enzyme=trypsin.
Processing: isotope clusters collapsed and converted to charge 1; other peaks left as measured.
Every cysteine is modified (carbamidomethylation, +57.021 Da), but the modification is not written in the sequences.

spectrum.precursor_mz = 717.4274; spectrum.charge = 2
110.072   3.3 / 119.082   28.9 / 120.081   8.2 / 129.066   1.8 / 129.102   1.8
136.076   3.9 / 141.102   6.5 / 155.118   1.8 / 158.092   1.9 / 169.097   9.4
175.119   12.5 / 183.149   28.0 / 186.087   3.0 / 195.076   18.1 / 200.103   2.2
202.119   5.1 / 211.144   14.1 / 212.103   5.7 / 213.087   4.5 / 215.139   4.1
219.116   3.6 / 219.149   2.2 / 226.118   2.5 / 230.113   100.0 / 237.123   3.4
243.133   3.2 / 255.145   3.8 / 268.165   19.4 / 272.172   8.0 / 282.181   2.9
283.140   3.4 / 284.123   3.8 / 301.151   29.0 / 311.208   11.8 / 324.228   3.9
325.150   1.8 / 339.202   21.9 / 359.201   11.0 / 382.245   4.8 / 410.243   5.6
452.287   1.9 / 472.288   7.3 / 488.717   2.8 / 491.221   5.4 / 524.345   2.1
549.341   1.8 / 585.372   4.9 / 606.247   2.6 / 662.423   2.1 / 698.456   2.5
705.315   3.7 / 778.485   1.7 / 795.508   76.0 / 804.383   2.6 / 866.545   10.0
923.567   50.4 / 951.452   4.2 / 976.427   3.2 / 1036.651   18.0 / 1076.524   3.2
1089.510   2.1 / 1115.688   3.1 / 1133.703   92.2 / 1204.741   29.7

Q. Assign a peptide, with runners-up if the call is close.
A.
1) TQAPLGAPLILSPR | near certain

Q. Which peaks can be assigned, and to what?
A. 230.113 = b2; 1133.703 = y11; 795.508 = y7; 923.567 = y9; 1204.741 = y12; 301.151 = b3; 183.149 = int(PL-CO); 339.202 = int(APLG); 268.165 = int(PLG); 1036.651 = y10; 211.144 = int(PL); 175.119 = y1; 359.201 = y3; 866.545 = y8; 169.097 = int(AP); 272.172 = y2; 472.288 = y4; 141.102 = int(AP-CO); 212.103 = b2-H2O; 410.243 = int(QAPL); 202.119 = a2; 585.372 = y5; 213.087 = b2-NH3; 324.228 = int(PLI); 284.123 = b3-NH3; 255.145 = y2-NH3; 283.140 = b3-H2O; 1115.688 = y11-H2O; 282.181 = int(APL); 226.118 = int(GAP); 698.456 = y6; 200.103 = int(QA); 524.345 = int(PLILS); 158.092 = y1-NH3; 129.066 = int(GA); 549.341 = int(PLGAPL); 778.485 = y7-NH3

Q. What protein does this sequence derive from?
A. Protein held out wings isoform X1 (LOC118269879, A0A9R0D5W5, Spodoptera frugiperda), residues 253 to 266; number of other genes with the same peptide: 1.

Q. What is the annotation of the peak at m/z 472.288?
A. The m/z 472.288 peak is y4, meaning the last 4 residues (LSPR), charge 1+.

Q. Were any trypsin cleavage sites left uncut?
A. No.